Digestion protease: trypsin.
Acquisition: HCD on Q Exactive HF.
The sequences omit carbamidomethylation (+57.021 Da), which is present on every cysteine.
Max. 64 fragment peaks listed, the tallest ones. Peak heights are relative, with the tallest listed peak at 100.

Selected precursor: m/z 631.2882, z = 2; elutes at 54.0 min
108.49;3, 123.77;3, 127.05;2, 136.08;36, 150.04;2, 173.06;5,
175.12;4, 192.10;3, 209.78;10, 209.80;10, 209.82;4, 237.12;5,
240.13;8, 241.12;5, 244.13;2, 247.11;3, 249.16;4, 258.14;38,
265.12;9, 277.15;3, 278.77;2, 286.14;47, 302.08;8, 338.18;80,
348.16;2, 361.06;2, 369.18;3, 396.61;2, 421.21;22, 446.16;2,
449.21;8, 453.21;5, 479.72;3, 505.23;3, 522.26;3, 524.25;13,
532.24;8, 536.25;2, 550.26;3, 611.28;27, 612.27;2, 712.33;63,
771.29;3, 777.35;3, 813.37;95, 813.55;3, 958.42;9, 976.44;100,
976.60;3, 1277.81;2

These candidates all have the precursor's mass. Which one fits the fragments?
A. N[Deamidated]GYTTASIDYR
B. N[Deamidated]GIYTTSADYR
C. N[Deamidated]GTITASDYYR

Candidate B, N[Deamidated]GIYTTSADYR. Ion matches (b and y): 4 for A, 11 for B and 3 for C.

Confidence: 99%
Identified fragments: 976.44 is y8 | 813.37 is y7 | 338.18 is y2 | 712.33 is y6 | 286.14 is b3 | 258.14 is a3 | 136.08 is imm Y | 611.28 is y5 | 421.21 is a4 | 524.25 is y4 | 265.12 is internal YT | 958.42 is y8-H2O | 532.24 is b5-H2O | 449.21 is b4 | 237.12 is internal YT-CO | 173.06 is b2 | 453.21 is y3 | 249.16 is internal IY-CO | 175.12 is y1 | 479.72 is y8-H2O 2+ | 247.11 is internal YT-H2O | 277.15 is internal IY | 348.16 is y6-NH3 2+